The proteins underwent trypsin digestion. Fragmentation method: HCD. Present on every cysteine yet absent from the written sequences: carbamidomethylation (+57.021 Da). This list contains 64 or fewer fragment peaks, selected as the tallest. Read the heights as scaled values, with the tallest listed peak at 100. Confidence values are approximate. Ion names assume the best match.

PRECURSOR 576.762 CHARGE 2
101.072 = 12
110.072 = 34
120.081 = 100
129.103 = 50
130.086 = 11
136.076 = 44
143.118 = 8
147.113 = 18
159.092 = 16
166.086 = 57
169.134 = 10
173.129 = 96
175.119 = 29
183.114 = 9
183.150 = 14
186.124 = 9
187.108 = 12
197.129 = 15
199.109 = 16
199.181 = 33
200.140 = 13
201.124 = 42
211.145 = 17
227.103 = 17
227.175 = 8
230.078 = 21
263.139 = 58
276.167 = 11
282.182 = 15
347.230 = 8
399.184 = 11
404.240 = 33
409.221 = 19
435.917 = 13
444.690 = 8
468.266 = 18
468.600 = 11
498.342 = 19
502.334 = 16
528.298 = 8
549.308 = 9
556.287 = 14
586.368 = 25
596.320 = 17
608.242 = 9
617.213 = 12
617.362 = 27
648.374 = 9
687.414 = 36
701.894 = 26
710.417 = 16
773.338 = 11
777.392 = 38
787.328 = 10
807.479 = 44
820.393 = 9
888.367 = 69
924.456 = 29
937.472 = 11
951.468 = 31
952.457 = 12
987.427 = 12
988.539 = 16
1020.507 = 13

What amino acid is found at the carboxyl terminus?
F, phenylalanine.

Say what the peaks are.
imm H 110.072; imm F 120.081; y1 166.086; b4 409.221; b8++ 444.690; b5 556.287; b7 773.338; b8 888.367; b9 987.427

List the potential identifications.
TGIHFGCDVF
Certainty: very high
Alternative assignments: n/a

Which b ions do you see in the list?
b4, b5, b7, b8 and b9.

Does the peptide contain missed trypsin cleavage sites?
There are none.

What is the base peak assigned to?
You are looking at imm F at m/z 120.081, which corresponds to the immonium ion of phenylalanine.

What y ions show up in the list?
y1.